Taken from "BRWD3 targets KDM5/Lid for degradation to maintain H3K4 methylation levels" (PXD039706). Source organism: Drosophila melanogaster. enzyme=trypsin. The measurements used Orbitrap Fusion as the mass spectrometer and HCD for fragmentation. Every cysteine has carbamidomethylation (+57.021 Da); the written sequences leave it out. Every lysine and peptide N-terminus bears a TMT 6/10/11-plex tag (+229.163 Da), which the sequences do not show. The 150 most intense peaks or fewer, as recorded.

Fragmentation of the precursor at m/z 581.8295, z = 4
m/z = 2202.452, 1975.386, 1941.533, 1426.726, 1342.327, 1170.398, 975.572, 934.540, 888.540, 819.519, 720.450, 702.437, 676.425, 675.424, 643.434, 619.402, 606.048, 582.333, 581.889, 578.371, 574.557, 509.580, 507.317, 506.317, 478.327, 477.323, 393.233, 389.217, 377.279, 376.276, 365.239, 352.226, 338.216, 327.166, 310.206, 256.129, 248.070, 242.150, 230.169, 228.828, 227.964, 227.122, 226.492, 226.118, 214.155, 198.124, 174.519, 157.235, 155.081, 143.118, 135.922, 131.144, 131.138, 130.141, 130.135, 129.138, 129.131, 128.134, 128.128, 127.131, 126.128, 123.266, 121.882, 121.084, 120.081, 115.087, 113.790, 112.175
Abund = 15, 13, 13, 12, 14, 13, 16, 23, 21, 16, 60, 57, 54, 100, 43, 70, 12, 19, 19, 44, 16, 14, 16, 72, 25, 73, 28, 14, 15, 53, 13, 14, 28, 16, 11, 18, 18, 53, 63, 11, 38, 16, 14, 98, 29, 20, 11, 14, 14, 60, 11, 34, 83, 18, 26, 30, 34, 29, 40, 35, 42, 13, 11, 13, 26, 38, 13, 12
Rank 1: YLLTVSCVPQTGTPTTK (confidence 99%)
PTMs: only the fixed ones
Elemental formula: C98[13C]8H176N22[15N]2O31S
Calculated monoisotopic mass: 2323.2863 Da
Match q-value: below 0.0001
Protein match: Rac GTPase-activating protein 1 (tum, Q9N9Z9)
Position in protein: 361-377
Taxon: Drosophila melanogaster
Observed mass: 2323.289 Da
Order not shown by the fragments: S6-Q10, T11-T13
Identified fragments: y1 (376.276), y2 (477.323), y3 (578.371), y4 (675.424), y4²⁺ (338.216), y7 (934.540), b1 (393.233), b2 (506.317), b3 (619.402), b4 (720.450), b5 (819.519), b4-H2O (702.437), b6-H2O (888.540), a1 (365.239), int(PQ-CO) (198.124), int(PQ) (226.118), int(SC) (248.070), int(GTP) (256.129), int(PQT) (327.166), intact tag (230.169), tag reporter (126.128), tag reporter (127.131), tag reporter (128.128), tag reporter (128.134), tag reporter (129.131), tag reporter (129.138), tag reporter (130.135), tag reporter (130.141), tag reporter (131.138), tag reporter (131.144), int(PQ) M+1 (227.122), y1 M+1 (377.279), y2 M+1 (478.327), b2 M+1 (507.317), y4 M+1 (676.425)